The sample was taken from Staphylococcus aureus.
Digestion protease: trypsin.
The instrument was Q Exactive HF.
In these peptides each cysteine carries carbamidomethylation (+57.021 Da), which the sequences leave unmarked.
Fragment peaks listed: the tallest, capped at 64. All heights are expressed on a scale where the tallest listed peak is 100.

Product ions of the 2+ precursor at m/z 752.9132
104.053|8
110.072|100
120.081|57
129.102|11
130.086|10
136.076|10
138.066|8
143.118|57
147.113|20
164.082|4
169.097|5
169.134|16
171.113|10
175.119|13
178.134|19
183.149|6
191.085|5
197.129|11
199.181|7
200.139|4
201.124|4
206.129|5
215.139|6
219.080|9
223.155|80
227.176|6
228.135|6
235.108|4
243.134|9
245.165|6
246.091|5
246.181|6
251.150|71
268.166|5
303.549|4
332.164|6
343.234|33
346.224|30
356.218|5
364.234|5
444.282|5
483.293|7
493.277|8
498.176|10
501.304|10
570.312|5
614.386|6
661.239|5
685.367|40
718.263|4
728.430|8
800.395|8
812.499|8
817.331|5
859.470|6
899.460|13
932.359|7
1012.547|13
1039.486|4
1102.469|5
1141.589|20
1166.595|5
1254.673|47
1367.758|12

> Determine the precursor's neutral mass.
That works out to 1503.812 Da: (m/z − 1.00728) × 2.

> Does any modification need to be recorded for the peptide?
No, none.

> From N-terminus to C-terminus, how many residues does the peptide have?
12 residues.

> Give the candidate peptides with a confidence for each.
HLLEIVDLFYSR [0.99]

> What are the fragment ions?
110.072 imm(H); 120.081 imm(F); 136.076 imm(Y); 175.119 y1; 199.181 int LL-CO; 215.139 int LE-CO; 223.155 a2; 227.176 int LL; 243.134 int LE; 251.150 b2; 346.224 b3-H2O; 356.218 int LLE; 364.234 b3; 493.277 b4; 685.367 y5; 800.395 y6; 899.460 y7; 1012.547 y8; 1141.589 y9; 1254.673 y10; 1367.758 y11